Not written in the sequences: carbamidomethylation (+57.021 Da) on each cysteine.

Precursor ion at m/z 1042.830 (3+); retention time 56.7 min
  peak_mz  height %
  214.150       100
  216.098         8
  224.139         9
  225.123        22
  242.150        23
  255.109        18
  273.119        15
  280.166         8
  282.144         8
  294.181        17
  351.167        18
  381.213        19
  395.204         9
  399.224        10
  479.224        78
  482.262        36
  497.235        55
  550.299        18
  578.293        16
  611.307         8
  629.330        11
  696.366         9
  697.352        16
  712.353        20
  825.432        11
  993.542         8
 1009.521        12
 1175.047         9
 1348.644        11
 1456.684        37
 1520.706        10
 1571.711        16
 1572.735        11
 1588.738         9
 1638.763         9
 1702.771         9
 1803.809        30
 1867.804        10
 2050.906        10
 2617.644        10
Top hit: QIGNTVTPTVTFTMDGDKM[Oxidation]TM[Oxidation]LTESTFK, probability 90%
Modifications: oxidation on M19 and oxidation on M21 | Molecular formula: C133H216N32O48S3 | Calculated monoisotopic mass: 3125.4607 Da | Bonds covered: 9 of 27 | Organism: Schistosoma mansoni | Observed mass: 3125.468 Da | Order not shown by the fragments: Q1-I2, G3-F12, T13-D15, G16-D17, K18-M21, S25-T26, F27-K28
Fragment annotation: 224.139 is b2-H2O | 225.123 is b2-NH3 | 242.150 is b2 | 255.109 is int GNT-H2O | 273.119 is int GNT | 282.144 is b3-NH3 | 294.181 is y2 | 395.204 is b4-H2O | 399.224 is int TVTP | 482.262 is y4 | 497.235 is b5-NH3 | 611.307 is y5 | 696.366 is b7-H2O | 697.352 is b7-NH3 | 712.353 is y6 | 825.432 is y7 | 993.542 is b10-H2O | 1009.521 is y9-CH4SO | 1348.644 is y11 | 1520.706 is y13 | 1588.738 is b15-H2O | 1702.771 is y15-CH4SO | 1803.809 is y16-CH4SO | 1867.804 is y16

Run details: The sample was sourced from Schistosoma mansoni. Recorded for this sample: material: esophageal fragment; time: adult, 45 days after mouse infection. The digestion used trypsin.